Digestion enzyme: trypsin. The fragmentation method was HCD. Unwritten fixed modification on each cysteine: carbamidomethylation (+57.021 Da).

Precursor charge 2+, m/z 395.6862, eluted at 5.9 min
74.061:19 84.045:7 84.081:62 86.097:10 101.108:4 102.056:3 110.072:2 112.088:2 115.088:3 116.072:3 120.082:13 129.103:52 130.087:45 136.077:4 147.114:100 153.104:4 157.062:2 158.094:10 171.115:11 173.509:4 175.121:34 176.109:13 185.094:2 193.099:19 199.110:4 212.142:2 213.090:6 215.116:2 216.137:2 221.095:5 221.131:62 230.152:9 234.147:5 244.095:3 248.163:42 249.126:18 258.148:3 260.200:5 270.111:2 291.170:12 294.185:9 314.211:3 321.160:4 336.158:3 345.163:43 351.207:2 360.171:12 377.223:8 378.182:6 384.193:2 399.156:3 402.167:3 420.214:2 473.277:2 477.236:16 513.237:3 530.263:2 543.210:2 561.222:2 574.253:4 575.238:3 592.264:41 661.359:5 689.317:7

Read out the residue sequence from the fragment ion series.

Converting the precursor at m/z 395.6862 (2+) to neutral mass gives 789.358 Da.

y series (read from the C-terminus; start 19.018, water plus a proton):
y1 147.114: +128.096 = K
y2 234.147: +87.033 = S
y3 291.170: +57.023 = G
y4 420.214: +129.044 = E
y5 477.236: +57.022 = G
y6 592.264: +115.028 = perhaps D
y7 689.317: +97.053 = P
Remainder from the last y ion to MH+: 101.05 = T

Combined: TP<115.028>GEGSK. These steps give only the mass of each gap.

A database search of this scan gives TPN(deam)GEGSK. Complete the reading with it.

The gap of 115.028 is N(deam), calculated 115.027.
The peptide's calculated mass is 789.350 Da.

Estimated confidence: firm, 99%
Explained peaks: 74.061 [a1], 84.045 [imm. E-H2O], 84.081 [imm. K-NH3], 101.108 [imm. K], 102.056 [imm. E], 129.103 [y1-H2O], 130.087 [y1-NH3], 147.114 [y1], 171.115 [a2], 199.110 [b2], 216.137 [y2-H2O], 234.147 [y2], 244.095 [int. GEG], 270.111 [int. PN(deam)G], 291.170 [y3], 336.158 [y7-H2O^2], 345.163 [y7^2], 399.156 [int. PN(deam)GE], 420.214 [y4], 477.236 [y5], 543.210 [int. PN(deam)GEGS], 574.253 [y6-H2O], 575.238 [y6-NH3], 592.264 [y6], 689.317 [y7]